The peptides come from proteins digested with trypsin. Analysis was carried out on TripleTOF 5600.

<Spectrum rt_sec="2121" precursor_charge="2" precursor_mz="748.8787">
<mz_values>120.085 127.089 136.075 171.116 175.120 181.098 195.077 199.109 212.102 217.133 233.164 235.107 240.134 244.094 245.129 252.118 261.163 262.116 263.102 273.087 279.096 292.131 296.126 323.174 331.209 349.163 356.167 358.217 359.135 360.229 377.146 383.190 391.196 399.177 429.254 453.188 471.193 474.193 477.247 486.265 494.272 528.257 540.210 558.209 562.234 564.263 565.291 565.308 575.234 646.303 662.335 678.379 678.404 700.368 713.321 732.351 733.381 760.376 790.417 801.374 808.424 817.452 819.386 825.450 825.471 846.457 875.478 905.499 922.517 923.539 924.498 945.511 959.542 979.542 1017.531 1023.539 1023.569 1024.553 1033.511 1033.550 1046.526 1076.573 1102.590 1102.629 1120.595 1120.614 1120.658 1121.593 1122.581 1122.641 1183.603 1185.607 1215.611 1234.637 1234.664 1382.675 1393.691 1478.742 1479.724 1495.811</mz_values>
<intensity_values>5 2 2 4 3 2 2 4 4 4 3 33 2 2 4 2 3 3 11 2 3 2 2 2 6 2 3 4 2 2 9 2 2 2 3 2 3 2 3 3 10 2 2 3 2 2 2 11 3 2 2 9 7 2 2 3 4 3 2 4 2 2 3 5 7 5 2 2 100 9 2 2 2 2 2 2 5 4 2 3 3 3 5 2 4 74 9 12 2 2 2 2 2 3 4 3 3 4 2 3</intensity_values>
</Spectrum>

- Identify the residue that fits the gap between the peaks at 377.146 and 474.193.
  For a gap of 97.047, the match is proline (P), with residue mass 97.053.

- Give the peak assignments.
  y1 +R 175.120
y3 +GV 331.209
y4 +Y 494.272
y5 +A 565.308
y6 +L 678.404
y7 +F 825.471
y8 +P 922.517
y9 +T 1023.569
y10 +P 1120.614
y11 +N 1234.664
b2 +DF 263.102
b3 +N 377.146
b4 +P 474.193
y4-NH3 477.247
y7-NH3 808.424
y8-NH3 905.499
y10-H2O 1102.590
b3-H2O 359.135
b5-NH3 558.209
a2 235.107
internal PT-H2O 181.098
internal PT 199.109
internal NP 212.102
internal PF-CO 217.133
internal PF 245.129
internal FN 262.116
internal AYG 292.131
internal AYGV 391.196
imm Y 136.075

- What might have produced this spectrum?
  DFNPTPFLAYGVR
Certainty: 99%

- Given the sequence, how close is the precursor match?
  The m/z should be 748.8803 in theory, so the error is -2.1 ppm.

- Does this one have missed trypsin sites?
  Zero missed sites.

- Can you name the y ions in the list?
  y1, y3, y4, y5, y6, y7, y8, y9, y10 and y11.

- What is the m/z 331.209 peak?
  Peak m/z 331.209 -> y3: the last 3 residues (GVR), charge 1+.